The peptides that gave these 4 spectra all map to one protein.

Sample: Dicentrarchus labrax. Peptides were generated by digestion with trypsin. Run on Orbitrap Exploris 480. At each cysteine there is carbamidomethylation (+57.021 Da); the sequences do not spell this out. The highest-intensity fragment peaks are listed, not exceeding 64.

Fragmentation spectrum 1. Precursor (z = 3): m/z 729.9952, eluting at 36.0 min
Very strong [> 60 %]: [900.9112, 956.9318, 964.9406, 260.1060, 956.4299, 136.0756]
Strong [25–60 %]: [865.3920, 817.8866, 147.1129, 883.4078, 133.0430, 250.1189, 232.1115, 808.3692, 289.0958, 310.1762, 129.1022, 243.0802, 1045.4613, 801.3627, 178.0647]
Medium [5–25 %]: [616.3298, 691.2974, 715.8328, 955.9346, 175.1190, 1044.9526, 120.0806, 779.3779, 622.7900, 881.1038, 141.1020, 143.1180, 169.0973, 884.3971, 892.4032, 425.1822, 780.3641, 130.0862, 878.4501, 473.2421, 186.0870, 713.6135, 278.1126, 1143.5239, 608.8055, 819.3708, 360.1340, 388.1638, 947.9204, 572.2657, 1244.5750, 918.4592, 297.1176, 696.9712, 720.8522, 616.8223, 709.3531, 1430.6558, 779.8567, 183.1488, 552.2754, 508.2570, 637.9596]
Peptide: VCQANGQWTGREPACYYK [almost certain]
Ion assignments: 129.1022 -> y1-H2O, 130.0862 -> y1-NH3, 133.0430 -> imm C(cam), 136.0756 -> imm Y, 141.1020 -> int(PA-CO), 147.1129 -> y1, 169.0973 -> int(PA), 186.0870 -> int(AN), 232.1115 -> a2, 260.1060 -> b2, 289.0958 -> int(CQ), 310.1762 -> y2, 360.1340 -> int(CQA), 388.1638 -> b3, 473.2421 -> y3, 572.2657 -> y9++, 622.7900 -> y10++, 696.9712 -> y17+++, 715.8328 -> y11++, 779.8567 -> y12++, 780.3641 -> y12++ M+1, 801.3627 -> y6, 808.3692 -> y13++, 865.3920 -> y14++, 892.4032 -> y15-NH3++, 900.9112 -> y15++, 955.9346 -> y16-H2O++, 956.4299 -> y16-NH3++, 956.9318 -> y16-NH3++ M+1, 964.9406 -> y16++, 1044.9526 -> y17++, 1045.4613 -> b9, 1143.5239 -> y9, 1244.5750 -> y10, 1430.6558 -> y11

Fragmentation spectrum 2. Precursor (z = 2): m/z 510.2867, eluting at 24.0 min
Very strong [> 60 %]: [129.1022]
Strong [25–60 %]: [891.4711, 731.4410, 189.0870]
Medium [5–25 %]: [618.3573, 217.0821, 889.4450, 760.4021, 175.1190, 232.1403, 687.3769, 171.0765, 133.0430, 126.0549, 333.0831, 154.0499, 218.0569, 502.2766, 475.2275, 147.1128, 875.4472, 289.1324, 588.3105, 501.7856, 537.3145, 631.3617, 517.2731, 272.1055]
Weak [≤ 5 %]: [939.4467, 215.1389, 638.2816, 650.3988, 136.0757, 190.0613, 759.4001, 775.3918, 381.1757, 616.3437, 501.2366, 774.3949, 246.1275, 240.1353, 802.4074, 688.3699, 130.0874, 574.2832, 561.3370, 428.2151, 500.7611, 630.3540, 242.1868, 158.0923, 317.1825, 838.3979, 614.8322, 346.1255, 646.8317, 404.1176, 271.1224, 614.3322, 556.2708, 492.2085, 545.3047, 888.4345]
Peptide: KCLGSLVSR [almost certain]
Ion assignments: 133.0430 -> imm C(cam), 158.0923 -> y1-NH3, 175.1190 -> y1, 271.1224 -> b2-H2O, 272.1055 -> b2-NH3, 289.1324 -> b2, 561.3370 -> y5, 618.3573 -> y6, 731.4410 -> y7, 891.4711 -> y8
Likely interfering peptide: SEELKTSLEQSM[+15.9949]K/3 at m/z 509.25, with 147.1128 -> y1, 217.0821 -> b2, 346.1255 -> b3, 638.2816 -> y5, 838.3979 -> y7, 939.4467 -> y8

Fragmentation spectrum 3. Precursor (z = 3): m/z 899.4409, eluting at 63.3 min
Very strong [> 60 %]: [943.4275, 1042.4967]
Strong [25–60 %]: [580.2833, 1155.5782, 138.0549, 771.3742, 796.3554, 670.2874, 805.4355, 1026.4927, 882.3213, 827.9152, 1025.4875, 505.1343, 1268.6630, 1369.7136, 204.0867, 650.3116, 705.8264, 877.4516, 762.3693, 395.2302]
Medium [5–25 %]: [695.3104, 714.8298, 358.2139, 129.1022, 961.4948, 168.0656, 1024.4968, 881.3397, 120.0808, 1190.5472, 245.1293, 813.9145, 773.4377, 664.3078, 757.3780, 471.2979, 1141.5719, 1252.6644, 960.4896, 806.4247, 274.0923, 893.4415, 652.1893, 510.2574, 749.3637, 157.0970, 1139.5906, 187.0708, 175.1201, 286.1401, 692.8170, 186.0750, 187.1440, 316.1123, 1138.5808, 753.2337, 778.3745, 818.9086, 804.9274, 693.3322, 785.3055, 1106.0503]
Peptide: VGEEAFKEHYHTLIVFTDGAYNR [almost certain]
Ion assignments: 120.0808 -> imm F, 129.1022 -> a2, 157.0970 -> b2, 175.1201 -> y1, 187.0708 -> int(GE), 286.1401 -> b3, 316.1123 -> int(GEE), 580.2833 -> y5, 664.3078 -> b11++, 695.3104 -> y6, 705.8264 -> b12-H2O++, 714.8298 -> b12++, 762.3693 -> b13-H2O++, 771.3742 -> b13++, 796.3554 -> y7, 818.9086 -> b14-H2O++, 827.9152 -> b14++, 877.4516 -> b15++, 893.4415 -> parent-H2O+++, 943.4275 -> y8, 1042.4967 -> y9, 1106.0503 -> y18++, 1141.5719 -> y19++, 1155.5782 -> y10, 1190.5472 -> b10, 1268.6630 -> y11, 1369.7136 -> y12

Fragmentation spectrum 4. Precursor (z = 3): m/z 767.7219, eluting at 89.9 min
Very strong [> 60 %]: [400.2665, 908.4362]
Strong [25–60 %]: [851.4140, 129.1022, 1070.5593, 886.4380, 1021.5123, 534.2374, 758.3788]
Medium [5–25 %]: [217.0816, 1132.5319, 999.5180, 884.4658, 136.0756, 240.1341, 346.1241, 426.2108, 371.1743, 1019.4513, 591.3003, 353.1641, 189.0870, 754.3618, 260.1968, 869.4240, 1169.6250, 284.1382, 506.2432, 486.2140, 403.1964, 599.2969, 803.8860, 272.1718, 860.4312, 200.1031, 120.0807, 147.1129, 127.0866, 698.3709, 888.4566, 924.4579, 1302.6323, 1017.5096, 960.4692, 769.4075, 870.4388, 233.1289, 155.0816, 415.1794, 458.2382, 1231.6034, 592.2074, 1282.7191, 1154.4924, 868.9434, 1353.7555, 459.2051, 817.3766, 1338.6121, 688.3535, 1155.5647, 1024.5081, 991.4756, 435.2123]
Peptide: [-17.0265]-QKMYPWMALVAIQNEDPRK [almost certain]
Ion assignments: 129.1022 -> y1-H2O, 136.0756 -> imm Y, 147.1129 -> y1, 240.1341 -> b2, 284.1382 -> int(PW), 353.1641 -> b3-H2O, 371.1743 -> b3, 400.2665 -> y3, 415.1794 -> int(PWM), 435.2123 -> y7-NH3++, 486.2140 -> int(PWMA), 506.2432 -> a4, 534.2374 -> b4, 599.2969 -> int(PWMAL), 698.3709 -> int(PWMALV), 758.3788 -> y6, 817.3766 -> b6, 884.4658 -> y15++, 886.4380 -> y7, 999.5180 -> y8, 1019.4513 -> b8, 1070.5593 -> y9, 1132.5319 -> b9, 1169.6250 -> y10, 1231.6034 -> b10, 1282.7191 -> y11, 1302.6323 -> b11, 1353.7555 -> y12

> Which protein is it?
C3/C5 convertase (LOC127363596, A0A8C4EH92).

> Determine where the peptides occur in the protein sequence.
VCQANGQWTGREPACYYK (212-229), VGEEAFKEHYHTLIVFTDGAYNR (378-400), QKMYPWMALVAIQNEDPRK (496-514), KCLGSLVSR (514-522).

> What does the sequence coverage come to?
They account for 68 of the protein's 775 residues (9%).